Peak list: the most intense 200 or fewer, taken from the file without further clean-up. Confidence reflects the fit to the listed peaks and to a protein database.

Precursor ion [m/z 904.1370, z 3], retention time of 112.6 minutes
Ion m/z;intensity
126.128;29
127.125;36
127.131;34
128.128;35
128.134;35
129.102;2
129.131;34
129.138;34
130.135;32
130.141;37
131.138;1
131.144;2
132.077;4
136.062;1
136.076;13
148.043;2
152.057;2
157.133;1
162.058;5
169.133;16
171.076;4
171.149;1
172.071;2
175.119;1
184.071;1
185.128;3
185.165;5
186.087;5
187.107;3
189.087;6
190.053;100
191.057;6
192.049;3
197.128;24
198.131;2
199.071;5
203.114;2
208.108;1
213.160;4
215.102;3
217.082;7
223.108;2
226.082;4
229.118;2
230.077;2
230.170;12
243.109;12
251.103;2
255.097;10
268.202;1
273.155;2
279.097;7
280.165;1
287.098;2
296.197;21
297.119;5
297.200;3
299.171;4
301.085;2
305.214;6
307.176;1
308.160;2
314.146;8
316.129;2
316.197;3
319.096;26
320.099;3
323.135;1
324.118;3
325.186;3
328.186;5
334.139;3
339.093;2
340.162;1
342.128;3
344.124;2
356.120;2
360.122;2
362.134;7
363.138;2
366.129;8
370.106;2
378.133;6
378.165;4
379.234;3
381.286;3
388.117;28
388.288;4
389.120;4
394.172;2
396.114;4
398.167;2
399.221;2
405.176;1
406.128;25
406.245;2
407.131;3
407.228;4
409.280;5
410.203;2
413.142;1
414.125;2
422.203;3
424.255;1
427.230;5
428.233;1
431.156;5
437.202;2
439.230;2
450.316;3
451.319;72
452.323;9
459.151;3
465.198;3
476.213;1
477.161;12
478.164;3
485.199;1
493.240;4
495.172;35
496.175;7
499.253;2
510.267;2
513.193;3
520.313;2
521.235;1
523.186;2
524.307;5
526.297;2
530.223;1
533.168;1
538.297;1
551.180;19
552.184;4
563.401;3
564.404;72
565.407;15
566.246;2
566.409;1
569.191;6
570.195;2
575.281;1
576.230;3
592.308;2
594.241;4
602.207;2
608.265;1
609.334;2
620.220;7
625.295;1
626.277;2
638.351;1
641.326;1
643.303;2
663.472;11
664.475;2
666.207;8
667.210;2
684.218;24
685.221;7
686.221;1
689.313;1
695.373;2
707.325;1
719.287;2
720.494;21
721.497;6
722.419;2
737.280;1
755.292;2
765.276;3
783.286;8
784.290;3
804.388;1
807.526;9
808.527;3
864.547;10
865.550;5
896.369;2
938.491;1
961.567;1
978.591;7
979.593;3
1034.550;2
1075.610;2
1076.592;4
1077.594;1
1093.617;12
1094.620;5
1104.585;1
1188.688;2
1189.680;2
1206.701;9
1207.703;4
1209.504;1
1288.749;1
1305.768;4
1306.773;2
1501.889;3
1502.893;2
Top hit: (ac)-M(ox)ESYDVIANQPVVIDNGSGVIK(tmtpro) - confident
PTMs: acetylation on the N-terminus, oxidation on M1 and a TMTpro tag on K22
Chemical formula: C112[13C]7H193N27[15N]2O40S
Error: +1.3 ppm
Share of listed intensity explained: 85%
Bond coverage: 18 of 21
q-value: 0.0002
Source protein: Alpha-centractin (ACTR1A, P61163)
Organism: Homo sapiens
Residues whose order the peaks leave open: A8-Q10, P11-V12
Marked peaks: 451.319 y1, 564.404 y2, 663.472 y3, 720.494 y4, 807.526 y5, 864.547 y6, 978.591 y7, 1093.617 y8, 1206.701 y9, 1305.768 y10, 1501.889 y12, 190.053 b1, 319.096 b2, 406.128 b3, 569.191 b4, 684.218 b5, 783.286 b6, 896.369 b7, 1209.504 b10, 961.567 y7-NH3, 1075.610 y8-H2O, 1076.592 y8-NH3, 1188.688 y9-H2O, 1189.680 y9-NH3, 1288.749 y10-NH3, 255.097 b2-CH4SO, 301.085 b2-H2O, 342.128 b3-CH4SO, 388.117 b3-H2O, 551.180 b4-H2O, 620.220 b5-CH4SO, 666.207 b5-H2O, 719.287 b6-CH4SO, 765.276 b6-H2O, 162.058 a1, 378.133 a3, 755.292 a6, 157.133 int. IA-CO, 169.133 int. PV-CO, 172.071 int. NG, 185.128 int. IA, 185.165 int. VI-CO, 186.087 int. AN, 187.107 int. DV-CO, 189.087 int. ES-CO, 197.128 int. PV, 199.071 int. ES-H2O, 213.160 int. VI, 215.102 int. DV, 217.082 int. ES, 223.108 int. SY-CO, 229.118 int. ID, 230.077 int. DN, 243.109 int. NQ, 251.103 int. SY, 279.097 int. YD, 287.098 int. DNG, 296.197 int. PVV, 299.171 int. IAN, 314.146 int. ANQ, 325.186 int. QPV, 328.186 int. DVI, 340.162 int. NQP, 366.129 int. SYD, 378.165 int. YDV, 399.221 int. DVIA, 409.280 int. PVVI, 424.255 int. QPVV, 427.230 int. IANQ, 439.230 int. NQPV, 465.198 int. SYDV, 495.172 int. ESYD, 524.307 int. PVVID, 638.351 int. PVVIDN, 136.076 Imm-Y, 305.214 whole tag, 126.128 reporter, 127.125 reporter, 127.131 reporter, 128.128 reporter, 128.134 reporter, 129.131 reporter, 129.138 reporter, 130.135 reporter, 130.141 reporter, 131.138 reporter, 131.144 reporter, 191.057 b1 isotope, 198.131 int. PV isotope, 297.200 int. PVV isotope, 320.099 b2 isotope, 389.120 b3-H2O isotope, 407.131 b3 isotope, 428.233 int. IANQ isotope, 452.323 y1 isotope, 496.175 int. ESYD isotope, 552.184 b4-H2O isotope, 565.407 y2 isotope, 566.409 y2 2nd isotope, 570.195 b4 isotope, 664.475 y3 isotope, 667.210 b5-H2O isotope, 685.221 b5 isotope, 686.221 b5 2nd isotope, 721.497 y4 isotope, 784.290 b6 isotope, 808.527 y5 isotope, 865.550 y6 isotope, 979.593 y7 isotope, 1077.594 y8-NH3 isotope, 1094.620 y8 isotope, 1207.703 y9 isotope, 1306.773 y10 isotope, 1502.893 y12 isotope

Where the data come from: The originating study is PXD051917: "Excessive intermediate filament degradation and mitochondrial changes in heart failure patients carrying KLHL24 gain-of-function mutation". The biological material was derived from Homo sapiens. Peptides were generated by digestion with trypsin. Spectra were acquired by HCD fragmentation; the instrument was Orbitrap Exploris 480.